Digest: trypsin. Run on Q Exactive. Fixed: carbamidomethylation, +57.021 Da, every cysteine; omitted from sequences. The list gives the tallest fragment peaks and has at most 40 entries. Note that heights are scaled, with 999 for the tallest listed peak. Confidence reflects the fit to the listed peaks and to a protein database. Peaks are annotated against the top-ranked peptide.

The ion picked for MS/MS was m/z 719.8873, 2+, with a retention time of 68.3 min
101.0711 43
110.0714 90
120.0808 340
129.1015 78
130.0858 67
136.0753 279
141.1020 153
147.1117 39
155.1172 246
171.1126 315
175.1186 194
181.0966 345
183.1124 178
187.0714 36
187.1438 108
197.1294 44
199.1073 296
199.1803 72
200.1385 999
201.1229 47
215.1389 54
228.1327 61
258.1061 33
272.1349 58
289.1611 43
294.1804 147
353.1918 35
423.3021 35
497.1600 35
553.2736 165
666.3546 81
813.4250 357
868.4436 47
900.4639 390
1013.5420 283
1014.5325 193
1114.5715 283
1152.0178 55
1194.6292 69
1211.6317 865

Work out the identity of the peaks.
120.08 [F immonium] | 136.08 [Y immonium] | 171.11 [internal PT-CO] | 175.12 [y(1)] | 181.10 [internal PT-H2O] | 183.11 [internal LS-H2O] | 187.14 [internal TL-CO] | 197.13 [internal TL-H2O] | 199.11 [internal PT] | 200.14 [a(2)] | 201.12 [internal LS] | 215.14 [internal TL] | 228.13 [b(2)] | 272.13 [y(2)-NH3] | 289.16 [y(2)] | 553.27 [y(4)] | 666.35 [y(5)] | 813.43 [y(6)] | 900.46 [y(7)] | 1013.54 [y(8)] | 1114.57 [y(9)] | 1194.63 [y(10)-NH3] | 1211.63 [y(10)]

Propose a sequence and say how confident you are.
NIPTLSFLTYNR, 99%

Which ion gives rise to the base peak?
Assignment for m/z 200.1385: a(2), i.e. the first 2 residues (NI), charge 1+, minus CO.